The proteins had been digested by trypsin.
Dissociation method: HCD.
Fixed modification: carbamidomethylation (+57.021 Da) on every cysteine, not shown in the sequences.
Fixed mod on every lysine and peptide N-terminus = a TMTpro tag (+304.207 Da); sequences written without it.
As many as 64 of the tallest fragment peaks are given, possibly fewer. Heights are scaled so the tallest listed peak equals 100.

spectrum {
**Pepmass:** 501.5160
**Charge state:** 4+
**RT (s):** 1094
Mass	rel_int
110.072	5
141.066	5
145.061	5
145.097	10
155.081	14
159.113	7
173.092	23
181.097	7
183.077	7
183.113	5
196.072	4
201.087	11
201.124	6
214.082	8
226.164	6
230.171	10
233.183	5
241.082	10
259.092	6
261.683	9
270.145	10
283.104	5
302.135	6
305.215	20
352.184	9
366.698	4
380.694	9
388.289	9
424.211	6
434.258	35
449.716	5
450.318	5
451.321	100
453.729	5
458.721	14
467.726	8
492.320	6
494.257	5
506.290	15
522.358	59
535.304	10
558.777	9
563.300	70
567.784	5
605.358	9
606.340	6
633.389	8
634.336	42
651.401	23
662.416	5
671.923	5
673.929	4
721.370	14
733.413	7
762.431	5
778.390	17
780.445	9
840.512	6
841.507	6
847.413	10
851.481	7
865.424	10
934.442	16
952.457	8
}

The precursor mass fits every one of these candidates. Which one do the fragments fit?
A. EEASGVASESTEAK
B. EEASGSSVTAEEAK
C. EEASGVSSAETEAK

Candidate B, EEASGSSVTAEEAK.

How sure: very strong
Annotated peaks: 451.321 y1 | 226.164 y1(2+) | 522.358 y2 | 261.683 y2(2+) | 651.401 y3 | 780.445 y4 | 851.481 y5 | 434.258 b1 | 563.300 b2 | 634.336 b3 | 721.370 b4 | 778.390 b5 | 865.424 b6 | 952.457 b7 | 633.389 y3-H2O | 762.431 y4-H2O | 847.413 b6-H2O | 934.442 b7-H2O | 535.304 a2 | 606.340 a3 | 145.061 int(SG) | 145.097 int(TA-CO) | 155.081 int(TA-H2O) | 173.092 int(TA) | 183.077 int(EA-H2O) | 183.113 int(VT-H2O) | 201.087 int(EA) | 201.124 int(VT) | 241.082 int(EE-H2O) | 259.092 int(EE) | 302.135 int(TAE) | 305.215 tag ion